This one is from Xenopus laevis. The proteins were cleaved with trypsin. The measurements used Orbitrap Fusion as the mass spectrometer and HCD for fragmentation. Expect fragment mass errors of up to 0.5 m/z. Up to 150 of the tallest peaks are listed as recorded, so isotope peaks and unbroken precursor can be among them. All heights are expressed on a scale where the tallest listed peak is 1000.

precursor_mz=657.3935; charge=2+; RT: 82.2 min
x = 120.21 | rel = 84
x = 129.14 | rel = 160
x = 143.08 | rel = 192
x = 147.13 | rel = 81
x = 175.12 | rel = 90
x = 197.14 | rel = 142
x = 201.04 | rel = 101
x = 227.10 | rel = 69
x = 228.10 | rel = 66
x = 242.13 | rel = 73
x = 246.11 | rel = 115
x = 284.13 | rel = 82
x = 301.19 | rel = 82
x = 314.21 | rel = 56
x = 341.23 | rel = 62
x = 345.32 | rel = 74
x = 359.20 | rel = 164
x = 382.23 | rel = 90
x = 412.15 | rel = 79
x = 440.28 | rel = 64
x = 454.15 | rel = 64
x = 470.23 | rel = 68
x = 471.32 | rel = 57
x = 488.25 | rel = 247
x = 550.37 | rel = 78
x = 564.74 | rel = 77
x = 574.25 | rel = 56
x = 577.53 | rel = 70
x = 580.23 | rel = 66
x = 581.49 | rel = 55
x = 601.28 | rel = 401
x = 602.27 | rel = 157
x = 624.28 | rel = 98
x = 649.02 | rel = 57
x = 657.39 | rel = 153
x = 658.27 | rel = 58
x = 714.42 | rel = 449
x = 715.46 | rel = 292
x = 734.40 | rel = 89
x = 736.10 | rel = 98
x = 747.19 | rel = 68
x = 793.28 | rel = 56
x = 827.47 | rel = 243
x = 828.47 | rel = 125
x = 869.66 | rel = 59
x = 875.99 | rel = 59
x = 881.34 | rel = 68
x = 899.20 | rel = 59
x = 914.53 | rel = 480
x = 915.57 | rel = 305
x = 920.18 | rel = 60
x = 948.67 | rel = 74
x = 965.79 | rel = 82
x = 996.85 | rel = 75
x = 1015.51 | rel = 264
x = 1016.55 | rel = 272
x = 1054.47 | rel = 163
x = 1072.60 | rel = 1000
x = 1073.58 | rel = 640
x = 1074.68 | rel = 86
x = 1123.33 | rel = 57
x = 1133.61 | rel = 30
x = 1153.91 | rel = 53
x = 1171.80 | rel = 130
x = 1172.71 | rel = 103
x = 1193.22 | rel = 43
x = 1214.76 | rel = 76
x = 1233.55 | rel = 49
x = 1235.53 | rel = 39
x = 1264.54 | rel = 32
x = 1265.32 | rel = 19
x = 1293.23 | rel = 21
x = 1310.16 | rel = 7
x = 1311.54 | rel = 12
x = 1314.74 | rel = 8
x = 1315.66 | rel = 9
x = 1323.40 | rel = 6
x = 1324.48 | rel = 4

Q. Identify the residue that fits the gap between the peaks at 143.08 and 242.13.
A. Spacing 99.05 -> valine (V), residue mass 99.07.

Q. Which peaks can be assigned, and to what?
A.
- 175.12: y1
- 246.11: y2
- 359.20: y3
- 488.25: y4
- 601.28: y5
- 714.42: y6
- 827.47: y7
- 914.53: y8
- 1015.51: y9
- 1072.60: y10
- 1171.80: y11
- 143.08: b2
- 242.13: b3
- 341.23: y3-H2O
- 382.23: b5-H2O
- 602.27: y5 13C
- 828.47: y7 13C
- 915.57: y8 13C
- 1073.58: y10 13C
- 1172.71: y11 13C

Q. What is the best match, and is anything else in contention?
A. AAVGTSLLLELAR, probability 99%